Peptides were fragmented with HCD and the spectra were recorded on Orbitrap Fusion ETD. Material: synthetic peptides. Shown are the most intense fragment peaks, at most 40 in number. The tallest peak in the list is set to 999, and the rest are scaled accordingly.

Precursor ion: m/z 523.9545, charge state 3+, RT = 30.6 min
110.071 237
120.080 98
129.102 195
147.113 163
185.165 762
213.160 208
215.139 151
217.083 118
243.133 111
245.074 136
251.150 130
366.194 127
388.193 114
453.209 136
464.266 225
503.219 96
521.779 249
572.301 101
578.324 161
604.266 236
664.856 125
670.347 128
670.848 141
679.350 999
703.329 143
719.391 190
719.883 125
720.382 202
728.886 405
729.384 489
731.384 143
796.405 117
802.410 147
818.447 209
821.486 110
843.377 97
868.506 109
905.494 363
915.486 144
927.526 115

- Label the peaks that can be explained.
  147.11,y1
719.39,y7
905.49,y9
521.78,y10(2+)
578.32,y11(2+)
679.35,y13(2+)
728.89,y14(2+)
213.16,b2
129.10,y1-H2O
670.35,y13-H2O(2+)
719.88,y14-H2O(2+)
185.17,a2
215.14,EI-CO internal
243.13,EI internal
251.15,LH internal
453.21,SDLH internal
110.07,imm H
670.85,y13-H2O(2+)+i
720.38,y14-H2O(2+)+i
729.38,y14(2+)+i

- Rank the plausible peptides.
  IVSDLHSVGEISSVK (99%)

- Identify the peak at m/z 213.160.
  Peak at m/z 213.160, assigned b2: the first 2 residues (IV), charge 1+.